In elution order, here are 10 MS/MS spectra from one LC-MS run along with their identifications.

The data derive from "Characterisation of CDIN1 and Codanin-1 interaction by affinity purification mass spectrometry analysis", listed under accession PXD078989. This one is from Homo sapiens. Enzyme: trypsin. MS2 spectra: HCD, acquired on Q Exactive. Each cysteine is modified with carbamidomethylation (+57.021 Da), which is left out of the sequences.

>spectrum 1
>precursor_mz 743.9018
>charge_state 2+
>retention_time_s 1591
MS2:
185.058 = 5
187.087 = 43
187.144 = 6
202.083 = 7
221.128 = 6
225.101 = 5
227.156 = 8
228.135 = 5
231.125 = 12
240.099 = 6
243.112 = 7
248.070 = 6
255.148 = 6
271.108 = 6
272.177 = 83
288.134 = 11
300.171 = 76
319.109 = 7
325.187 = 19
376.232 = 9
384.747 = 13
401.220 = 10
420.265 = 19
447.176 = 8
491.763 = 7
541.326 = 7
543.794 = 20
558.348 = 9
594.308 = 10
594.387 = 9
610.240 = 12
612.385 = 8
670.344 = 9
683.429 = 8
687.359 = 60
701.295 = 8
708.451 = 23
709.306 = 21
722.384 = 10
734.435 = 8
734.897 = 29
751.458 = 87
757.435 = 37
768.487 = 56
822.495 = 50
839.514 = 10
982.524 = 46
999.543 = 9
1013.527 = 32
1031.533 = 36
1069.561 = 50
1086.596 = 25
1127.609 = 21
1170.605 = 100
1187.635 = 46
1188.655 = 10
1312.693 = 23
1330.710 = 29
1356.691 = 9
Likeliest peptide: LWTSCAPLNIRR, almost certain
Fragment assignments: internal LN = 228.14 | internal SC = 248.07 | a2 = 272.18 | internal WT = 288.13 | b2 = 300.17 | internal SCA = 319.11 | internal PLN = 325.19 | y6-NH3++ = 376.23 | y6++ = 384.75 | b3 = 401.22 | y7++ = 420.27 | y8-NH3++ = 491.76 | y4-NH3 = 541.33 | y9++ = 543.79 | y4 = 558.35 | y11++ = 687.36 | prec-H2O++ = 734.90 | y6-NH3 = 751.46 | y6 = 768.49 | y7-NH3 = 822.50 | y7 = 839.51 | y8-NH3 = 982.52 | y8 = 999.54 | y9-NH3 = 1069.56 | y9 = 1086.60 | y10-NH3 = 1170.61 | y10 = 1187.64 | b11 = 1312.69 | y11-NH3 = 1356.69

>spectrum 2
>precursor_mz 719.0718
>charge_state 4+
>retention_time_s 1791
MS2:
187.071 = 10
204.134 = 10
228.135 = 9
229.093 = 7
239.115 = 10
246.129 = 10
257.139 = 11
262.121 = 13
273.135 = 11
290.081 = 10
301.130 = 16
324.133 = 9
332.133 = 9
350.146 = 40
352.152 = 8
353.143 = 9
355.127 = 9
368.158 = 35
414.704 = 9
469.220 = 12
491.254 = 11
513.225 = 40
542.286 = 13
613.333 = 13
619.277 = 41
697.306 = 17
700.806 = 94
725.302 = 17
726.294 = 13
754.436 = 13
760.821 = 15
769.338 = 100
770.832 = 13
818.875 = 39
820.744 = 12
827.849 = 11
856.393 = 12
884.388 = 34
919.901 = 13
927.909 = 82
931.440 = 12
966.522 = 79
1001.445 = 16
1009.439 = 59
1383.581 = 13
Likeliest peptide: ETHFNNLYSMVHYCENITECRR, highly likely
Fragment assignments: internal NL = 228.14 | internal NN = 229.09 | internal TH = 239.12 | y3++ = 246.13 | internal FN = 262.12 | internal HY-CO = 273.14 | internal CE = 290.08 | internal HY = 301.13 | b3-H2O = 350.15 | b3 = 368.16 | y3 = 491.25 | y11+++ = 513.23 | b10++ = 619.28 | y10++ = 700.81 | b6-H2O = 725.30 | b6-NH3 = 726.29 | y11-NH3++ = 760.82 | y11++ = 769.34 | b13++ = 818.88 | b7 = 856.39 | y13++ = 884.39 | y14++ = 927.91 | y7-NH3 = 931.44 | b8-H2O = 1001.45 | y15++ = 1009.44 | y10-NH3 = 1383.58

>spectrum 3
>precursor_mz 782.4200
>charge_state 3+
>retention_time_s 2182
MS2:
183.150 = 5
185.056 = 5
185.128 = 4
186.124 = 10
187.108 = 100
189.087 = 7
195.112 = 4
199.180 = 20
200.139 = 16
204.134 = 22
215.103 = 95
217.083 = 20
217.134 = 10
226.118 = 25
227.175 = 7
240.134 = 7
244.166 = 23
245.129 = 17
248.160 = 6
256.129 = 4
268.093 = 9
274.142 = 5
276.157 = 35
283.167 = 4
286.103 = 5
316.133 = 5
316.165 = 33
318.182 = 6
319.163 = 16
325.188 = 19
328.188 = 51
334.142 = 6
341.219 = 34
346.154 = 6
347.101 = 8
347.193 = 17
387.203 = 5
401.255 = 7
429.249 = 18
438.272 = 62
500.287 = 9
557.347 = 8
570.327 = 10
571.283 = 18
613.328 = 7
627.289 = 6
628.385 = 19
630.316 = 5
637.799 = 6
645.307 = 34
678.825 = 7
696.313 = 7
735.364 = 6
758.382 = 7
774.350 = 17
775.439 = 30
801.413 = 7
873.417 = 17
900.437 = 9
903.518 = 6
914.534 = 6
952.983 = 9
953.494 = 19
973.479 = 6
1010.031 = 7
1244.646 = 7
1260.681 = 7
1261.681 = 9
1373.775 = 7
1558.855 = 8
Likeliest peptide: DVIIADCGKIEVEKPFAIAKE, almost certain
Fragment assignments: a2 = 187.11 | b2 = 215.10 | y2 = 276.16 | internal PFA = 316.17 | b3 = 328.19 | internal CGK = 346.15 | internal ADC = 347.10 | y3 = 347.19 | internal PFAI = 429.25 | internal PFAIA = 500.29 | internal PFAIAK = 628.39 | y7 = 775.44 | y8 = 903.52 | y17++ = 952.98 | y11 = 1260.68 | y11 iso1 = 1261.68 | y12 = 1373.78 | y14 = 1558.86

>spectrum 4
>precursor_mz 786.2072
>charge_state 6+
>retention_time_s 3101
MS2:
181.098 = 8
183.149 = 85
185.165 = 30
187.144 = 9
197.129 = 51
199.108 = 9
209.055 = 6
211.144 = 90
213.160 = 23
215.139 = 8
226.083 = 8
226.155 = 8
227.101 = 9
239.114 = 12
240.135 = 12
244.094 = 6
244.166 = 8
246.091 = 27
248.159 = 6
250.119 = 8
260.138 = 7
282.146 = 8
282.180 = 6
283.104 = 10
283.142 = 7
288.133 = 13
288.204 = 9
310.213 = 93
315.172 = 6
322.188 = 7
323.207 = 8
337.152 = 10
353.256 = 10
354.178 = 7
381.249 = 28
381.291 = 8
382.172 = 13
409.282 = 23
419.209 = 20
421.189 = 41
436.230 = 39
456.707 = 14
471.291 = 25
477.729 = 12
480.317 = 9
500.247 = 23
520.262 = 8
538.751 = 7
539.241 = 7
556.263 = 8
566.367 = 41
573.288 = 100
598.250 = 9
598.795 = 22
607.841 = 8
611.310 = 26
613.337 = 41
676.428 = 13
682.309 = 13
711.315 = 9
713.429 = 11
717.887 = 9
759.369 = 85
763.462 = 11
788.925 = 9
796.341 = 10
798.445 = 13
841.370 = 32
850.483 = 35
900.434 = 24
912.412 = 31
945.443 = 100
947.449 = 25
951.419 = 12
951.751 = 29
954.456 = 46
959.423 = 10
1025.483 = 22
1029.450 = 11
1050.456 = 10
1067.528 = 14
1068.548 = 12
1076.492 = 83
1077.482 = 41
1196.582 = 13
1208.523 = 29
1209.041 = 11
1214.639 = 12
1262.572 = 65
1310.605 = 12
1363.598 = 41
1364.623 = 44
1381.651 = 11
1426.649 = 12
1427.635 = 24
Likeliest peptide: VPLVAPEDLRDDIIENAPTTHTEEYSGEEKTWMWWHNFR, highly likely
Fragment assignments: b2 = 197.13 | internal NAP = 283.14 | b3 = 310.21 | y2 = 322.19 | internal PLVA = 381.25 | b4 = 409.28 | y3-NH3 = 419.21 | y3 = 436.23 | b5 = 480.32 | internal DLRD = 500.25 | y7++ = 538.75 | y4-NH3 = 556.26 | y4 = 573.29 | internal PEDLR = 611.31 | y9++ = 682.31 | y5 = 759.37 | y6 = 945.44 | y22+++ = 951.42 | y22+++ iso1 = 951.75 | y7 = 1076.49 | y18++ = 1208.52 | y8 = 1262.57 | y9 = 1363.60 | y22++ = 1426.65

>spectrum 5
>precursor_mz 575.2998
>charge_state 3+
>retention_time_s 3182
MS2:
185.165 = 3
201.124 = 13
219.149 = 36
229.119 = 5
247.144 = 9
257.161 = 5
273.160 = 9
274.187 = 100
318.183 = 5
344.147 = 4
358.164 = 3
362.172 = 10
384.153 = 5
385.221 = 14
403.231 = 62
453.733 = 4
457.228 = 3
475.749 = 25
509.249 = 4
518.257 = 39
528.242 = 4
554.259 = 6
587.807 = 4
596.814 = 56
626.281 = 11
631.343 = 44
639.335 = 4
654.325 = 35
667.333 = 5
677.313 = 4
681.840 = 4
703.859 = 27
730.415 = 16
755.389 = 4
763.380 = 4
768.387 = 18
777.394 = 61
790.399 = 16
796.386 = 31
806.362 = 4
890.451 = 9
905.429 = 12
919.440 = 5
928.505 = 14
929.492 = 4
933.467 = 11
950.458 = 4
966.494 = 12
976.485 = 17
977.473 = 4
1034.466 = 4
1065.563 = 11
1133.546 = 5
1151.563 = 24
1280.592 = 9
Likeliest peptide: FVANGIESSIRM[Oxidation]EVR, highly likely
Fragment assignments: a2 = 219.15 | b2 = 247.14 | y2-NH3 = 257.16 | y2 = 274.19 | b3 = 318.18 | y3-H2O = 385.22 | y3 = 403.23 | b11++ = 587.81 | y12++ = 703.86 | b9 = 905.43 | y8-NH3 = 976.49

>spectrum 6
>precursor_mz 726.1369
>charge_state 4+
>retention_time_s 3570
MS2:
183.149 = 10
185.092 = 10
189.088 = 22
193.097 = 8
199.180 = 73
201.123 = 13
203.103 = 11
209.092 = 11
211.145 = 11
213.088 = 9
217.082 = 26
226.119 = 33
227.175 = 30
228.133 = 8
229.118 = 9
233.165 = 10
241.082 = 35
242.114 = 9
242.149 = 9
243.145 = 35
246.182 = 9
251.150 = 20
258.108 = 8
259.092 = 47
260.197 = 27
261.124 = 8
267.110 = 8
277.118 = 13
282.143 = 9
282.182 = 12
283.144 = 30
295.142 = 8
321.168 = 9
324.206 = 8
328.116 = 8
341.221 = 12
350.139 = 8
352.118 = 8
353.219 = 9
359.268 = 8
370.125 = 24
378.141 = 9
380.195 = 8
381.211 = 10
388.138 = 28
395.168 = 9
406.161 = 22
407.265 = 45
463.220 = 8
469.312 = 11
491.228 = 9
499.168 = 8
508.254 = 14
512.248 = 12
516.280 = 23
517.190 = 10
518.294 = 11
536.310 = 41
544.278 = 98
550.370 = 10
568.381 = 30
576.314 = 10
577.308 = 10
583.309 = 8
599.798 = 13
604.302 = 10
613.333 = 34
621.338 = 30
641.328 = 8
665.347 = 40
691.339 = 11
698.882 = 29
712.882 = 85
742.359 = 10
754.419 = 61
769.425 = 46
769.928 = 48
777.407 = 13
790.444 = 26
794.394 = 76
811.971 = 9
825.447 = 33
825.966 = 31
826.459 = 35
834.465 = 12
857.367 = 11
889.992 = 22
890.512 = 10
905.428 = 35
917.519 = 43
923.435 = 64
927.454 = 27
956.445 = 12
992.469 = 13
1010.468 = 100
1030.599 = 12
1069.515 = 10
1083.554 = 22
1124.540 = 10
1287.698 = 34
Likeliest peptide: LLNKVDAYIQEHLLQISEEEEFLK, almost certain
Fragment assignments: internal SE-CO = 189.09 | a2 = 199.18 | internal IS = 201.12 | internal SE = 217.08 | b2 = 227.18 | internal LN = 228.13 | internal EE-H2O = 241.08 | internal IQ = 242.15 | internal NK = 243.15 | internal HL = 251.15 | internal QE = 258.11 | internal EE = 259.09 | y2 = 260.20 | internal EH = 267.11 | internal EF = 277.12 | b3 = 341.22 | internal EEE-H2O = 370.13 | internal EHL = 380.20 | internal EEE = 388.14 | internal QEH = 395.17 | internal EEF = 406.16 | y3 = 407.27 | internal DAYI = 463.22 | b4 = 469.31 | internal IQEH = 508.25 | y4-H2O = 518.29 | y4 = 536.31 | b5-H2O = 550.37 | b5 = 568.38 | y5 = 665.35 | b12++ = 712.88 | b13++ = 769.43 | b13++ iso1 = 769.93 | y6 = 794.39 | b14++ = 825.97 | b15++ = 889.99 | y7-H2O = 905.43 | b8 = 917.52 | y7 = 923.44 | y15-H2O++ = 927.45 | y8-H2O = 992.47 | y8 = 1010.47 | b9 = 1030.60 | b11 = 1287.70

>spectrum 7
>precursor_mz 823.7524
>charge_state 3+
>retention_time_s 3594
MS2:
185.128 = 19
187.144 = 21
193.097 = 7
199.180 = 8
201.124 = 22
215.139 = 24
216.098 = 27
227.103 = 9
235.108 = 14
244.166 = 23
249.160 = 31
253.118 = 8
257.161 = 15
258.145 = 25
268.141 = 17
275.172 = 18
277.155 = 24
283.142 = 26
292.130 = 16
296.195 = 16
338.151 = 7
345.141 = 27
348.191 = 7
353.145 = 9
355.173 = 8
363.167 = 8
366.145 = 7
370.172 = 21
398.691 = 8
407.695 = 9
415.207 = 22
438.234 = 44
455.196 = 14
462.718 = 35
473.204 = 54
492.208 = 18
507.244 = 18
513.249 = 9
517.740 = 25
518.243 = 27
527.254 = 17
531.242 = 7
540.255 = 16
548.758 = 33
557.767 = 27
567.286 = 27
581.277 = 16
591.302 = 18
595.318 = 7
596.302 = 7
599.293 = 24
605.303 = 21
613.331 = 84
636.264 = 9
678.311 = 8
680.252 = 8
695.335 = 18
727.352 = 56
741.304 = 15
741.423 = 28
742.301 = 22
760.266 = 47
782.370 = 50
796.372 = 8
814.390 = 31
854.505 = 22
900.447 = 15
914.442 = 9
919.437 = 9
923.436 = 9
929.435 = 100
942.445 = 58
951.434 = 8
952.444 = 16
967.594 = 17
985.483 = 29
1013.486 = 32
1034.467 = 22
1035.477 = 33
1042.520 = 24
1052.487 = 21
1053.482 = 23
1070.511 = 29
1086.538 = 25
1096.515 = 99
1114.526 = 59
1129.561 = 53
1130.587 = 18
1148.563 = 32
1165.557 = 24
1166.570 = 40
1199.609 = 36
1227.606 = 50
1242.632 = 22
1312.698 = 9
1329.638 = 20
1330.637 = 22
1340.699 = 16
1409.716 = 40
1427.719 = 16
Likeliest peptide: [Gln->pyro-Glu]-QRFPSQSQATLLSIFSQEYQK, almost certain
Fragment assignments: internal TL-CO = 187.14 | internal LS = 201.12 | internal TL = 215.14 | internal SQ = 216.10 | internal FS = 235.11 | y2-H2O = 257.16 | y2-NH3 = 258.15 | b2 = 268.14 | y2 = 275.17 | internal YQ = 292.13 | internal SQE = 345.14 | internal SIF = 348.19 | b6-H2O++ = 355.17 | internal FSQ = 363.17 | b7-H2O++ = 398.69 | b7++ = 407.70 | b3 = 415.21 | y3 = 438.23 | b8-H2O++ = 462.72 | internal FSQE = 492.21 | b9++ = 507.24 | y8-NH3++ = 513.25 | b10-H2O++ = 548.76 | b10++ = 557.77 | b5-H2O = 581.28 | b5 = 599.29 | b11-H2O++ = 605.30 | y5-NH3 = 678.31 | y5 = 695.34 | b6 = 727.35 | y6 = 782.37 | b7-H2O = 796.37 | b7 = 814.39 | a8 = 914.44 | y7 = 929.44 | b8 = 942.45 | a9 = 985.48 | b9 = 1013.49 | y8 = 1042.52 | a10 = 1086.54 | b10-H2O = 1096.52 | b10 = 1114.53 | y9 = 1129.56 | a11 = 1199.61 | b11 = 1227.61 | y10 = 1242.63 | a12 = 1312.70 | b12 = 1340.70 | b13-H2O = 1409.72 | b13 = 1427.72

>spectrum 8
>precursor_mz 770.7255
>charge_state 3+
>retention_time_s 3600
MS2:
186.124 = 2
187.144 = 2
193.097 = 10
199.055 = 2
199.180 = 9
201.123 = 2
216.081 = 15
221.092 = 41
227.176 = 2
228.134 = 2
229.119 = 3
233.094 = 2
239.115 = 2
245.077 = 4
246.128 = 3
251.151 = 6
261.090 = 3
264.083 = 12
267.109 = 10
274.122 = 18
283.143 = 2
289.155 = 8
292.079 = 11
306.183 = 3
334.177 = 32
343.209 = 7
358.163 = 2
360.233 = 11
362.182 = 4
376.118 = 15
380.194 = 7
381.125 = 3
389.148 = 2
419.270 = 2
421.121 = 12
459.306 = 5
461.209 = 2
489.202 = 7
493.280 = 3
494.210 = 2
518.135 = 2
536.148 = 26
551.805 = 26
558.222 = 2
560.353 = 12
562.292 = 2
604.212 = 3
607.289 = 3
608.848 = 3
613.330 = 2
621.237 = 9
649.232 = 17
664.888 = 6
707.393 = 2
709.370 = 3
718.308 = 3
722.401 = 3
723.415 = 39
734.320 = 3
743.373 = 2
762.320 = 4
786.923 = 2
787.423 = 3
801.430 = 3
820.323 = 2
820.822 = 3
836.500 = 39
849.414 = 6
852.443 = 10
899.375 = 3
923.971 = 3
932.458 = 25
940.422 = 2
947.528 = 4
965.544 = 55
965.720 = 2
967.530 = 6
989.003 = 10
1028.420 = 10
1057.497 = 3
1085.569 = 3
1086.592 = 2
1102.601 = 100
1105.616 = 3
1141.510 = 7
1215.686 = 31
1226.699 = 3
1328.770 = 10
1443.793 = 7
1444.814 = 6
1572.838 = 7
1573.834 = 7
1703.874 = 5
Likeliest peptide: YGIICMEDLIHEIYTVGKR, almost certain
Fragment assignments: internal GK = 186.12 | a2 = 193.10 | internal II-CO = 199.18 | internal TV = 201.12 | b2 = 221.09 | internal II = 227.18 | internal DL = 229.12 | internal ME-CO = 233.09 | internal HE-CO = 239.12 | internal ED = 245.08 | internal IC-CO = 246.13 | internal IH = 251.15 | internal ME = 261.09 | internal CM-CO = 264.08 | internal HE = 267.11 | internal IC = 274.12 | internal CM = 292.08 | a3 = 306.18 | b3 = 334.18 | y3-NH3 = 343.21 | internal EDL = 358.16 | y3 = 360.23 | internal IHE-H2O = 362.18 | internal MED = 376.12 | internal IHE = 380.19 | internal CME = 421.12 | y4 = 459.31 | internal MEDL = 489.20 | internal LIHE = 493.28 | internal CMED = 536.15 | y9++ = 551.81 | y5 = 560.35 | b5 = 607.29 | y11++ = 664.89 | y12++ = 722.40 | y6 = 723.42 | y13++ = 786.92 | y13++ iso1 = 787.42 | y7 = 836.50 | y14++ = 852.44 | y15++ = 932.46 | y8-H2O = 947.53 | y8 = 965.54 | y16++ = 989.00 | y9-NH3 = 1085.57 | y9 = 1102.60 | y10 = 1215.69 | y11 = 1328.77 | y12 = 1443.79 | y13 = 1572.84 | y13 iso1 = 1573.83 | y14 = 1703.87

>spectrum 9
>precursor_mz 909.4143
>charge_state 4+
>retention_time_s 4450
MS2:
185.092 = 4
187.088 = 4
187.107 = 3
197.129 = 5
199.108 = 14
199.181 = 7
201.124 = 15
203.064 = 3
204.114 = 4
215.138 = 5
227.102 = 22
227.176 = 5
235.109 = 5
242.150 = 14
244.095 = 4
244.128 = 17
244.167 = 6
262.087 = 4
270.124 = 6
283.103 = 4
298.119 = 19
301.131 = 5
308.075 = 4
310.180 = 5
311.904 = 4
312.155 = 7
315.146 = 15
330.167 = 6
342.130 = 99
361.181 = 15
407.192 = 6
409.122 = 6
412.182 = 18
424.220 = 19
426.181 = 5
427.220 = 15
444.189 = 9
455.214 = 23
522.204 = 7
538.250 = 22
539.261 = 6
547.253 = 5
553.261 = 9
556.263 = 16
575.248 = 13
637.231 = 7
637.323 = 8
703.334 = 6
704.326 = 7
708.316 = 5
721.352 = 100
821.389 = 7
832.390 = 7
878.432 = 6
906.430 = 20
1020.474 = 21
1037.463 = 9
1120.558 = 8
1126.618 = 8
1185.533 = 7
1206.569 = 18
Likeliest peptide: VSLTCM[Oxidation]ITDFFPEDITVEWQWNGQPAENYK, highly likely
Fragment assignments: b2 = 187.11 | y2 = 310.18 | internal ITD-H2O = 312.16 | internal ITD = 330.17 | internal PED = 342.13 | y6++ = 361.18 | y3-NH3 = 407.19 | internal TCM[Oxidation] = 409.12 | internal PAEN = 412.18 | y3 = 424.22 | internal EWQ = 444.19 | internal PEDI = 455.21 | internal LTCM[Oxidation] = 522.20 | y4 = 553.26 | internal PEDIT = 556.26 | internal PAENY = 575.25 | y6-H2O = 703.33 | y6-NH3 = 704.33 | b6 = 708.32 | y6 = 721.35 | b7 = 821.39 | y7-NH3 = 832.39 | y8 = 906.43 | y9 = 1020.47 | b9 = 1037.46 | y10 = 1206.57

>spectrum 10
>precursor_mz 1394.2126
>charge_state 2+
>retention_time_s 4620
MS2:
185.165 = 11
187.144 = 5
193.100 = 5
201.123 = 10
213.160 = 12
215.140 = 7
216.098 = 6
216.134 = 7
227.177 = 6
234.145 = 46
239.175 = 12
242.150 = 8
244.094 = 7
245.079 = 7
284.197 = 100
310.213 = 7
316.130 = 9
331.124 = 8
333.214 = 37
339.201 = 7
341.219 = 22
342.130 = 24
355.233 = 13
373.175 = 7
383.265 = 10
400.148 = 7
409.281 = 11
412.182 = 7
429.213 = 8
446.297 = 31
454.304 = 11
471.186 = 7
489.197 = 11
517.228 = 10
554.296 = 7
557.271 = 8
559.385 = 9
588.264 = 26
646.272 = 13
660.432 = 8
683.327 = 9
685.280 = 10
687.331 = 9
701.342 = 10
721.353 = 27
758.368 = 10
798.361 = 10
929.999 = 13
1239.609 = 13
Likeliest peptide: GILVASDSGAVELWELDENETLIVSK, highly likely
Fragment assignments: internal SGA = 216.10 | y2-H2O = 216.13 | y2 = 234.15 | b3 = 284.20 | internal DSGA = 331.12 | y3 = 333.21 | internal VASD = 373.18 | b4 = 383.27 | internal ELW = 429.21 | y4 = 446.30 | b5 = 454.30 | y5 = 559.39 | y6 = 660.43